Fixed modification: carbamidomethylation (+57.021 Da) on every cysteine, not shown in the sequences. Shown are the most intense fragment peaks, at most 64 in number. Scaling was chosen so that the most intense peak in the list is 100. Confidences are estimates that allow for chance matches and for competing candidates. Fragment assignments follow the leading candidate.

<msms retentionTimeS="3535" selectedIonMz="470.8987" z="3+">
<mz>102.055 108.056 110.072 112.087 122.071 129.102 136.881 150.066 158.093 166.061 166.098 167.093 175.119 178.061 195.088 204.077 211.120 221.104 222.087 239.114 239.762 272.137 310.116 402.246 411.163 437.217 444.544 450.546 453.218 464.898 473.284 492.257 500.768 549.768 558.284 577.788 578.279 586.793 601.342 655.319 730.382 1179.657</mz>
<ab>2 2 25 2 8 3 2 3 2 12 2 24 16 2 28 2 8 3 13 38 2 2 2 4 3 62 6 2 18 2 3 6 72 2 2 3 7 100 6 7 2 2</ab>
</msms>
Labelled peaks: y1 (175.119), y3 (402.246), y4 (473.284), y5 (601.342), y6 (730.382), y8++ (500.768), y9++ (558.284), y10++ (586.793), y11++ (655.319), y11+++ (437.217), b2 (239.114), b4 (411.163), y1-NH3 (158.093), y2-NH3 (272.137), y8-NH3++ (492.257), y9-NH3++ (549.768), y10-H2O++ (577.788), y10-NH3++ (578.279), b2-H2O (221.104), a2 (211.120), prec-H2O+++ (464.898), int HG-CO (167.093), int HG (195.088), int HGD (310.116), E immonium (102.055), H immonium (110.072), R-NH3 immonium (112.087)
Potential peptides:
1. THGDNREQALNR, secure, 99%
PTMs: none
Formula: C55H91N23O21
Precursor error: -1.2 ppm
Intensity explained: 85%
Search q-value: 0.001
Protein match: Propionyl-CoA carboxylase alpha chain, mitochondrial (pcca-1, Q19842)
Location: 440-451
Species: Caenorhabditis elegans
Termini: one end was not made by the enzyme

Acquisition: The sample was taken from Caenorhabditis elegans. The study asks how C. elegans encodes a learned salt concentration, and seeks neuronal targets of the kinase PKC-1. Neuron-specific proteins were biotinylated by pan-neuronal TurboID and enriched with streptavidin. Total and phosphopeptide profiles were then compared between pkc-1 loss-of-function mutants and worms expressing gain-of-function pkc-1 pan-neuronally, in triplicate. Sample conditions: material: whole animals, neuronal proteins labelled by TurboID; genotype: pkc-1(nj3) loss of function; pan-neuronal TurboID; time: young adult; extract: streptavidin-enriched proteins, total peptides. The digestion used trypsin. Mass spectrometer: Q Exactive HF. Fragmentation method: HCD.